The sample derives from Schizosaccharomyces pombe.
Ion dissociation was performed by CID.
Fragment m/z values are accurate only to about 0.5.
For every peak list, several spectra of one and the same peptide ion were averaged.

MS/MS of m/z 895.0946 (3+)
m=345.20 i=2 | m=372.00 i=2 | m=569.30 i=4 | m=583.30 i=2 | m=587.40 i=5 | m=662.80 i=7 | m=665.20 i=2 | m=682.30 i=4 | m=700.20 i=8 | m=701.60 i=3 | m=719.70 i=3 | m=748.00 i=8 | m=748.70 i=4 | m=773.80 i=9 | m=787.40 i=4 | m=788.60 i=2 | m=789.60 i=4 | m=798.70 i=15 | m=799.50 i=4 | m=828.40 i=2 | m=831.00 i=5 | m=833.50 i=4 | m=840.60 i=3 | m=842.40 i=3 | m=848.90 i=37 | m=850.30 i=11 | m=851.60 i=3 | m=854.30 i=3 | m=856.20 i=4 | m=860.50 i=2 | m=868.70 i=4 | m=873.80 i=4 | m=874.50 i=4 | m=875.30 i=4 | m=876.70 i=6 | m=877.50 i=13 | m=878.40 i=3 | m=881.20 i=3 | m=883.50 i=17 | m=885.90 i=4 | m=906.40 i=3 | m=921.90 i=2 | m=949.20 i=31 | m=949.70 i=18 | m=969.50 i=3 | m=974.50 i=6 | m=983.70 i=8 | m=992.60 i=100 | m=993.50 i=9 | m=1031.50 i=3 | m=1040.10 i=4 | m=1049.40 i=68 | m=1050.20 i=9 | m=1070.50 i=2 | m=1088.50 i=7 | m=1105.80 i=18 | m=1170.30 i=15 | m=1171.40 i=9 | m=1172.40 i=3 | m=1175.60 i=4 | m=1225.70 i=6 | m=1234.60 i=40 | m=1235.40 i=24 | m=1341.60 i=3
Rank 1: SQEELISSLTTGLSTTEGHETGYSR
Match probability: 0.99
Close rivals: none
Modified residues: none
Explained intensity: 62%
Source protein: Structural maintenance of chromosomes protein 2 (cut14, P41003)
Protein's organism: Schizosaccharomyces pombe
Stretches of unproven order: S1-Q2, G12-L13, S14-E17, G18-E20, T21-R25
Peak assignments: 345.20: b3, 583.30: y5, 662.80: y12 2+, 682.30: b6-H2O, 700.20: b6, 748.00: y14 2+, 787.40: b7, 788.60: b7 13C, 798.70: y15 2+, 848.90: y16 2+, 856.20: b8-H2O, 874.50: b8, 906.40: y8, 949.20: y18 2+, 983.70: y19-H2O 2+ or y19-NH3 2+, 992.60: y19 2+, 1049.40: y20 2+, 1070.50: b10-H2O, 1088.50: b10, 1105.80: y21 2+, 1170.30: y22 2+, 1234.60: y23 2+, 1341.60: b13-H2O